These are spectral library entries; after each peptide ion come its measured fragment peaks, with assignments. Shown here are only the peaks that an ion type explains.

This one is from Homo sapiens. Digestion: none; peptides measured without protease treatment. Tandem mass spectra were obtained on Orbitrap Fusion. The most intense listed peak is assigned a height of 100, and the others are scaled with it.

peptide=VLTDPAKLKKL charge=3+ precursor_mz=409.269
86.095 9 immonium L/I
185.165 5 a2
213.160 2 b2
260.197 1 y2
629.472 1 y5
797.561 13 y7
1013.635 27 y9
1126.722 10 y10
1225.789 100 prec
ID confidence: 0.99

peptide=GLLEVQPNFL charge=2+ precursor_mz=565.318
84.045 7 immonium E-18
86.097 88 immonium L/I
120.081 53 immonium F
132.103 14 y1
143.119 21 a2
171.114 13 b2
212.105 29 int PN
215.140 11 int LE-28
243.136 22 int LE
279.172 16 y2
284.199 17 b3
359.173 12 int PNF
413.244 27 b4
473.243 13 y4-17
490.271 100 y4
494.296 8 b5-18
512.313 51 b5
618.331 47 y5
640.372 39 b6
851.466 13 b8
998.541 23 b9
ID confidence: 0.99